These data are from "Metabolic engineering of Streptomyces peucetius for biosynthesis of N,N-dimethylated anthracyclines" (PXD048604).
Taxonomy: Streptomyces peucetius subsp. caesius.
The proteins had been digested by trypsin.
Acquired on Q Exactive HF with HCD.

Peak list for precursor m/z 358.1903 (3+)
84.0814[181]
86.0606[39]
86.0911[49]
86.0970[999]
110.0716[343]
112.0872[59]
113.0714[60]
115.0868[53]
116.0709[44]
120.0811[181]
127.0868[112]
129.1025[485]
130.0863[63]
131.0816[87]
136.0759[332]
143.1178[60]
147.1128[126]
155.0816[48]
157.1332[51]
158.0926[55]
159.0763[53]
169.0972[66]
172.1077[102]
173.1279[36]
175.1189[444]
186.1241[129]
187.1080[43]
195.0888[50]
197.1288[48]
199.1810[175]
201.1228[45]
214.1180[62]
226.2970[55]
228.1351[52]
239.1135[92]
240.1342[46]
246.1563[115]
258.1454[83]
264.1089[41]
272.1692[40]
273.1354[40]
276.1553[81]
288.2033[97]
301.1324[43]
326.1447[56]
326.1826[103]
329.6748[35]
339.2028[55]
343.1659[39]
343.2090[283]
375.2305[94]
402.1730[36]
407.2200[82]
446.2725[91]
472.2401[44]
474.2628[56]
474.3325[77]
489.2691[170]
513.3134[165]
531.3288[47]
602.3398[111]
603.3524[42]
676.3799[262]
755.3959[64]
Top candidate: ASTHYGLPAR
Match probability: 0.99
PTMs: none; Mass error: +2.7 ppm; Explained intensity: 51%; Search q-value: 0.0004; Order taken from the database: A1-S2, G6-L7
Annotated peaks:
- 86.0970: L/I immonium
- 110.0716: H immonium
- 112.0872: R-NH3 immonium
- 131.0816: a2+
- 136.0759: Y immonium
- 158.0926: y1-NH3+
- 159.0763: b2+
- 169.0972: int. PA
- 172.1077: y3++
- 175.1189: y1+
- 239.1135: int. TH
- 246.1563: y2+
- 326.1447: int. STH
- 326.1826: y3-NH3+
- 339.2028: int. GLPA
- 343.2090: y3+
- 407.2200: y7++
- 513.3134: y5+
- 676.3799: y6+